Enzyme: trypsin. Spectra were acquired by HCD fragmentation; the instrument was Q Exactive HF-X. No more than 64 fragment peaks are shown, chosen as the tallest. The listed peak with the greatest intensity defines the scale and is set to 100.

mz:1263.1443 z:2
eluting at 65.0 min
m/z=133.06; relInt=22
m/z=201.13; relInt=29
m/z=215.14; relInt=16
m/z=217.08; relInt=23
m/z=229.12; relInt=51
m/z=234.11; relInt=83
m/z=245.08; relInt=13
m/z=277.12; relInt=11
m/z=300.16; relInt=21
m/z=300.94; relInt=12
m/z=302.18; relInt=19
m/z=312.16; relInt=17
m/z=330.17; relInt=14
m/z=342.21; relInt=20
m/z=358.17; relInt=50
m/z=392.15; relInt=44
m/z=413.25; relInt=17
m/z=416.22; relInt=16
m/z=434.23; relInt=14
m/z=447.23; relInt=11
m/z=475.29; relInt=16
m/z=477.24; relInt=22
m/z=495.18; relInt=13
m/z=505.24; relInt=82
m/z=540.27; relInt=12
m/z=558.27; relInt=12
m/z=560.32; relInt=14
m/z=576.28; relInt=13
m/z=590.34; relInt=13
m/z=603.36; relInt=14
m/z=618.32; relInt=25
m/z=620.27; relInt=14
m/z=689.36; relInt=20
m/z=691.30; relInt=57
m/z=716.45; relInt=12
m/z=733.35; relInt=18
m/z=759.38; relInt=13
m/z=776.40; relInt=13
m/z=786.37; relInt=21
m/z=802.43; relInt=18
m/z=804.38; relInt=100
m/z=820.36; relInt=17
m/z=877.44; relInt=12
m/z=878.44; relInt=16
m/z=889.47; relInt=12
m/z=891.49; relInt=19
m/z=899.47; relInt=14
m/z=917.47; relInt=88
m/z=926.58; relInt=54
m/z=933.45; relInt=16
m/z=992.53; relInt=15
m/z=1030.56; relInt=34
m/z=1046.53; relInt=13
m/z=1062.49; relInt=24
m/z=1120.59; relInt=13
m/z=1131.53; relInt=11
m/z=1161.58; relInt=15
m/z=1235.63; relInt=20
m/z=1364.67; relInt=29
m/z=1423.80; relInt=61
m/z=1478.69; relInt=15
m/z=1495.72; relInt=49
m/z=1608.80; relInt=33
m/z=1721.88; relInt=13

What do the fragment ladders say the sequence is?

The precursor appears at m/z 1263.1443 with charge 2+; its neutral mass is 2524.274 Da.

Here is the y series, read from the C-terminus and starting from water plus a proton (19.018):
y1 133.06: +114.04 = N
y2 234.11: +101.05 = T
y4 434.23: +200.12 = possibly L/I + S, or T + V (order not shown)
y 891.49: +457.26 = residues left unassigned
y 992.53: +101.04 = T
y 1120.59: +128.06 = Q
y 1235.63: +115.04 = D
y 1364.67: +129.04 = E
y 1495.72: +131.05 = M
y 1608.80: +113.08 = L/I
y 1721.88: +113.08 = L/I
From the final y ion to the whole peptide (MH+): 803.40 = residues left unassigned

Start at 1.007 (a proton) and follow the b series from the N-terminus:
b2 229.12: +228.11 = possibly D + L/I, or E + V, or M + P (order not shown)
b3 358.17: +129.05 = E
b4 505.24: +147.07 = F
b5 618.32: +113.08 = L/I
b6 733.35: +115.03 = D
b7 804.38: +71.03 = A
b8 917.47: +113.09 = L/I
b9 1030.56: +113.09 = L/I

Combined: [228.11]EFLDALLMEDQT[457.26][200.12]TN. These steps give only the mass of each gap. Leu and Ile weigh the same, so both are written L.

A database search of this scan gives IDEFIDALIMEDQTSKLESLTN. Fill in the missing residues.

ID weighs 228.111, for the gap of 228.11.
SKLE weighs 457.254, for the gap of 457.26.
SL weighs 200.116, for the gap of 200.12.
Whole peptide: calculated 2524.225 Da, measured 2524.274.

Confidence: 99%
Annotation:
- 804.38: b(7)
- 917.47: b(8)
- 234.11: y(2)
- 505.24: b(4)
- 229.12: b(2)
- 358.17: b(3)
- 1495.72: y(13)
- 392.15: internal-DEF
- 1030.56: b(9)
- 1608.80: y(14)
- 201.13: a(2)
- 1364.67: y(12)
- 618.32: b(5)
- 217.08: y(2)-NH3
- 133.06: y(1)
- 477.24: a(4)
- 300.16: internal-IDA
- 786.37: b(7)-H2O
- 1235.63: y(11)
- 891.49: y(8)
- 302.18: internal-SLT
- 733.35: b(6)
- 416.22: y(4)-H2O
- 215.14: internal-LT
- 1478.69: y(13)-NH3
- 992.53: y(9)
- 899.47: b(8)-H2O
- 434.23: y(4)
- 330.17: a(3)
- 1721.88: y(15)
- 245.08: internal-DE
- 1046.53: b(18)²⁺
- 1120.59: y(10)
- 447.23: internal-FIDA
- 277.12: internal-EF